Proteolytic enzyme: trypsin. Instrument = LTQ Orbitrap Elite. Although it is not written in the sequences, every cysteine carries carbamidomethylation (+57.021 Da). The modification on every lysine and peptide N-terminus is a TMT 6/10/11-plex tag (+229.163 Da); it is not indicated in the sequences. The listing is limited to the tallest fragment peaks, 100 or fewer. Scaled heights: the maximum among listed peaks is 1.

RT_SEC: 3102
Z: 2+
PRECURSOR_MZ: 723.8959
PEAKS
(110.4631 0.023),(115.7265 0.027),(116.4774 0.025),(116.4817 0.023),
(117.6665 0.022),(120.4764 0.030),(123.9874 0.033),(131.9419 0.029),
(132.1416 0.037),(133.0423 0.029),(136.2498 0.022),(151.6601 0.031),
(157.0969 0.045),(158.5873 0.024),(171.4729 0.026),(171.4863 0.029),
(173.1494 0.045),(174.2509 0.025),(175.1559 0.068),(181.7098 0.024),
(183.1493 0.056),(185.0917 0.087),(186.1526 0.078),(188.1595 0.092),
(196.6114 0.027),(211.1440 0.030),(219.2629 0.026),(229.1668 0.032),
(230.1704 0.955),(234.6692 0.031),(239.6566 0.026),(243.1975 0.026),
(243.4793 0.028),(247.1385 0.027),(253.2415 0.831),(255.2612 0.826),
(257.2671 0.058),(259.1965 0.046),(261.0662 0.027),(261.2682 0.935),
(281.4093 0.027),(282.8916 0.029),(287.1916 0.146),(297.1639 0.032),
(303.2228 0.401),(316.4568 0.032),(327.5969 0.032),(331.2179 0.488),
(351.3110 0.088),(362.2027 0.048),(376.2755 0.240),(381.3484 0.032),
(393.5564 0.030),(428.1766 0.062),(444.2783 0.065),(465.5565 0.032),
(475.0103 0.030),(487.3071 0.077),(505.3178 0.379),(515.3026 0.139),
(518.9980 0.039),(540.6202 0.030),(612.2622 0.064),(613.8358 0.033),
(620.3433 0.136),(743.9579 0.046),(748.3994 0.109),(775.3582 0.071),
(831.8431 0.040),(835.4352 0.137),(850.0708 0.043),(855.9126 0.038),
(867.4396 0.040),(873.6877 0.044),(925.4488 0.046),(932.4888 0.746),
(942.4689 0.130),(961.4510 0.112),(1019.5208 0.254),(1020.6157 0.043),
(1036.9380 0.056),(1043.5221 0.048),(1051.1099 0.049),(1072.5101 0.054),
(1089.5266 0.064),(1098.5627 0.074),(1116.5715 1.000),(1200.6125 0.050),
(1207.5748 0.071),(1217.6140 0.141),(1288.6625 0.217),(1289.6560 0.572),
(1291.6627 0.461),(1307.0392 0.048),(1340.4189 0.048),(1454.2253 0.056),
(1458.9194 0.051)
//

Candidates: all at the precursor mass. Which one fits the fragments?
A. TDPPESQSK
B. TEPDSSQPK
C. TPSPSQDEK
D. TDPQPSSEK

Option C, TPSPSQDEK.

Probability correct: 0.99
What each peak is: 230.17 [intact tag], 303.22 [a1], 331.22 [b1], 376.28 [y1], 428.18 [internal PSQD], 487.31 [a3], 505.32 [y2], 515.30 [b3], 612.26 [internal PSPSQD], 620.34 [y3], 748.40 [y4], 835.44 [y5], 925.45 [b7-NH3], 932.49 [y6], 942.47 [b7], 1019.52 [y7], 1098.56 [y8-H2O], 1116.57 [y8]